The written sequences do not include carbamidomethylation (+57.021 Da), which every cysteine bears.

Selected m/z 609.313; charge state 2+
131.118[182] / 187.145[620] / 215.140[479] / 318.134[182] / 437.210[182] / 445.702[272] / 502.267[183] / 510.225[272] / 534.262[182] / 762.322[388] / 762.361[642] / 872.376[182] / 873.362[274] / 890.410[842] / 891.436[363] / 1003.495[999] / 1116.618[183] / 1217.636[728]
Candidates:
1) TLIQNNANSSR - 90%
PTMs: none
Elemental formula: C48H84N18O19
Calculated monoisotopic mass: 1216.6160 Da
Intensity explained: 56%
Cleavages seen: 4 of 10
Order not fixed by the main ion series: T1-L2, A7-R11
Annotation:
187.145 → a2
215.140 → b2
445.702 → y8²⁺
534.262 → y5
762.361 → y7
890.410 → y8
1003.495 → y9

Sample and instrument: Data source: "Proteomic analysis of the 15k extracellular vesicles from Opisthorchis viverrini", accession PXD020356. Taxon: Opisthorchis viverrini. The sample: material: extracellular vesicles pelleting at 15,000 g (microvesicles); extract: EV cargo (luminal) proteins. Digestion: trypsin. Source instrument: TripleTOF 6600.